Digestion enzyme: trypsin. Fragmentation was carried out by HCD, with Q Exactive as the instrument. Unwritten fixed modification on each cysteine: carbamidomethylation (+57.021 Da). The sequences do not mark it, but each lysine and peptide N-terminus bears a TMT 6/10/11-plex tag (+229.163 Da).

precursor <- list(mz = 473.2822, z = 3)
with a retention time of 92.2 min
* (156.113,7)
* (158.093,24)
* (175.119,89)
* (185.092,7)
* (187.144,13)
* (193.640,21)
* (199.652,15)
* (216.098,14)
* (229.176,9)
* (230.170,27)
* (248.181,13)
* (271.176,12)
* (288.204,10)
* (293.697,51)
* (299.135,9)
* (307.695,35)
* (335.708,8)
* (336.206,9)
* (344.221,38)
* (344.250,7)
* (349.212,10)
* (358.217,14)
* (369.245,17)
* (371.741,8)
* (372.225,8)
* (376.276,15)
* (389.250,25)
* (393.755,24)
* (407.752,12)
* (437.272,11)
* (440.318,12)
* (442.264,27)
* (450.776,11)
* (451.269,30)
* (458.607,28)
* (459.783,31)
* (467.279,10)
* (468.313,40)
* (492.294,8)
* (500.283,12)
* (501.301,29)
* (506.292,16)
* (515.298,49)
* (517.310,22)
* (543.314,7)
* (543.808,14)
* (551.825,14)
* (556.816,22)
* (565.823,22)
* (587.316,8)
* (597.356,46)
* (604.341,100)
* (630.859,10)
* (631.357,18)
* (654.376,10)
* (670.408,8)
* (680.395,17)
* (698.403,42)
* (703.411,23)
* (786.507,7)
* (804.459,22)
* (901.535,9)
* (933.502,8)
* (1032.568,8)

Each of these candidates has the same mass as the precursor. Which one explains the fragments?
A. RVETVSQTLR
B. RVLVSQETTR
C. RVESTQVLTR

RVETVSQTLR, listed as A. In terms of matched b and y ions, the counts are 17 for A, 4 for B and 8 for C.

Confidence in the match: 99%
Peaks accounted for:
m/z 175.119: y1+
m/z 288.204: y2+
m/z 389.250: y3+
m/z 517.310: y4+
m/z 604.341: y5+
m/z 703.411: y6+
m/z 804.459: y7+
m/z 933.502: y8+
m/z 1032.568: y9+
m/z 193.640: b1++
m/z 307.695: b3++
m/z 358.217: b4++
m/z 407.752: b5++
m/z 901.535: b6+
m/z 451.269: b6++
m/z 515.298: b7++
m/z 565.823: b8++
m/z 158.093: y1-NH3+
m/z 271.176: y2-NH3+
m/z 372.225: y3-NH3+
m/z 500.283: y4-NH3+
m/z 587.316: y5-NH3+
m/z 468.313: b2-NH3+
m/z 597.356: b3-NH3+
m/z 698.403: b4-NH3+
m/z 349.212: b4-H2O++
m/z 442.264: b6-H2O++
m/z 506.292: b7-H2O++
m/z 556.816: b8-H2O++
m/z 467.279: precursor-H2O+++
m/z 216.098: internal SQ
m/z 230.170: intact tag